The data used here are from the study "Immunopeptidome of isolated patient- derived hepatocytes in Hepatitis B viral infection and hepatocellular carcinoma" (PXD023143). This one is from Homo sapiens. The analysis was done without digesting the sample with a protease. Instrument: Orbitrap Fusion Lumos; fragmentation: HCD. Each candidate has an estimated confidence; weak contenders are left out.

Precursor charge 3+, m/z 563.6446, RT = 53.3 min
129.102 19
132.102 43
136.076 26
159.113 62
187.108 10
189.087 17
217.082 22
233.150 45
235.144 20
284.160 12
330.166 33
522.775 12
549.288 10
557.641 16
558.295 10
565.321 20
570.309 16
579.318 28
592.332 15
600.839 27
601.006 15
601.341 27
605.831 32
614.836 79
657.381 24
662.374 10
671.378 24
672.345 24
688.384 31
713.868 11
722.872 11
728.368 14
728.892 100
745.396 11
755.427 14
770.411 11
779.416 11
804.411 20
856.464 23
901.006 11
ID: IGDRQTGKTSIAIDTI
ID confidence: 0.99
Mods: none | Calculated monoisotopic mass: 1687.9105 Da | Precursor mass error: +0.9 ppm | Share of listed intensity explained: 54% | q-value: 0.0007 | Protein's organism: Homo sapiens | Measured neutral mass: 1687.912 Da
Marked peaks:
129.102 19 unassigned
132.102 43 y1+
136.076 26 unassigned
159.113 62 unassigned
187.108 10 unassigned
189.087 17 int TS
217.082 22 int DT
233.150 45 y2+
235.144 20 unassigned
284.160 12 unassigned
330.166 33 y3-H2O+
522.775 12 b10++
549.288 10 unassigned
557.641 16 precursor-H2O+++
558.295 10 unassigned
565.321 20 unassigned
570.309 16 unassigned
579.318 28 b11++
592.332 15 unassigned
600.839 27 unassigned
601.006 15 unassigned
601.341 27 unassigned
605.831 32 b12-H2O++
614.836 79 b12++
657.381 24 unassigned
662.374 10 b13-H2O++
671.378 24 b13++
672.345 24 unassigned
688.384 31 unassigned
713.868 11 unassigned
722.872 11 unassigned
728.368 14 b7+
728.892 100 b14++
745.396 11 unassigned
755.427 14 unassigned
770.411 11 b15-H2O++
779.416 11 b15++
804.411 20 unassigned
856.464 23 b8+
901.006 11 unassigned